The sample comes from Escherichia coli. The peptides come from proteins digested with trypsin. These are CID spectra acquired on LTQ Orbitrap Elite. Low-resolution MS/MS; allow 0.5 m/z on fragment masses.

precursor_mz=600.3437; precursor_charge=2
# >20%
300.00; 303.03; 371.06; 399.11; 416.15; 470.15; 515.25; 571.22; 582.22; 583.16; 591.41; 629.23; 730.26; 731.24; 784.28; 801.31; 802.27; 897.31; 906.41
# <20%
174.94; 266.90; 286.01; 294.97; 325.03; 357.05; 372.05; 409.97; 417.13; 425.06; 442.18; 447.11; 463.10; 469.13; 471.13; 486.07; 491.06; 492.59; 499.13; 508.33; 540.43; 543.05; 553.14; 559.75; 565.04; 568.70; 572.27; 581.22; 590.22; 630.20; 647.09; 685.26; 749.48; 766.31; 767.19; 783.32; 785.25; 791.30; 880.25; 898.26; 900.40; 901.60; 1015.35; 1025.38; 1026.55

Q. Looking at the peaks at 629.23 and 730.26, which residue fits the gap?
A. They sit 101.03 apart, and that matches threonine (T) (residue mass 101.05).

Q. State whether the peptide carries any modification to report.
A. No, none to report.

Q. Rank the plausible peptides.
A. ALDVATNVLQR
ID confidence: firm, 99%

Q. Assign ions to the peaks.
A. y(1) at 174.94, y(2)-NH3 at 286.01, b(3) at 300.00, y(2) at 303.03, a(4) at 371.06, b(4) at 399.11, y(3) at 416.15, y(3) M+1 at 417.13, b(5) at 470.15, b(5) M+1 at 471.13, y(9)^2+ at 508.33, y(4) at 515.25, b(6)-H2O at 553.14, b(6) at 571.22, b(6) M+1 at 572.27, precursor-H2O^2+ at 591.41, y(5) at 629.23, y(5) M+1 at 630.20, b(7) at 685.26, y(6) at 730.26, y(6) M+1 at 731.24, b(8)-H2O at 766.31, b(8)-NH3 at 767.19, y(7)-H2O at 783.32, b(8) at 784.28, b(8) M+1 at 785.25, y(7) at 801.31, y(7) M+1 at 802.27, b(9)-NH3 at 880.25, b(9) at 897.31, b(9) M+1 at 898.26, y(8) at 900.40, y(9) at 1015.35, b(10) at 1025.38, b(10) M+1 at 1026.55

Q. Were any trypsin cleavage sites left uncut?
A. There are none.

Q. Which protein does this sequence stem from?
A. D-allose-binding periplasmic protein (alsB, P39265), residues 203 to 213.

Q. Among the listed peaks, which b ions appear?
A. b3, b4, b5, b6, b7, b8, b9 and b10.